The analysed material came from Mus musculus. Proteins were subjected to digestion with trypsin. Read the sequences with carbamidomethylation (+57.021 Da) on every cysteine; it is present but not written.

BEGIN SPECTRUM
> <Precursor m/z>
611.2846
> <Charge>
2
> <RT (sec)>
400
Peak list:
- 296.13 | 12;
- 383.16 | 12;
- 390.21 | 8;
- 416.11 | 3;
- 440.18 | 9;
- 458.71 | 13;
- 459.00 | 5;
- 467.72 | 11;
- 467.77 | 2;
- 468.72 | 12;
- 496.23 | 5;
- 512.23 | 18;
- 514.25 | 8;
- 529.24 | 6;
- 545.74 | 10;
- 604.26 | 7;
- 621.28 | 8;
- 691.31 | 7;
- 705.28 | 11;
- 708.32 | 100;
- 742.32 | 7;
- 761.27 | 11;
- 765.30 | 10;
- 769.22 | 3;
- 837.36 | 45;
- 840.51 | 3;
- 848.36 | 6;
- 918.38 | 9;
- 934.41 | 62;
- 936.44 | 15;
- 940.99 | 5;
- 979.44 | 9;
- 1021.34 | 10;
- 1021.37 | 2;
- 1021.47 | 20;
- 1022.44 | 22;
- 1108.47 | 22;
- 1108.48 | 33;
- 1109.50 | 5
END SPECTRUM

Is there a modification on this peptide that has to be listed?
Negative.

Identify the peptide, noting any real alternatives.
ISSPESGSSQSR - 99%

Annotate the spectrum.
y3	390.21
y9-H2O²⁺	458.71
y9²⁺	467.72
b5-H2O	496.23
b5	514.25
y11-H2O²⁺	545.74
y6-NH3	604.26
y6	621.28
y7	708.32
y8	837.36
y9	934.41
y11	1108.48

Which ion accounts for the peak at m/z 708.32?
The peak at m/z 708.32 is the ion y7, which here means the last 7 residues (SGSSQSR), charge 1+.

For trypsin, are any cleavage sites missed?
There are none.

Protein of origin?
Predicted gene, 50092 (Gm50092, A0A3Q4EGK1), residues 436 to 447.

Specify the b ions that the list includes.
b5.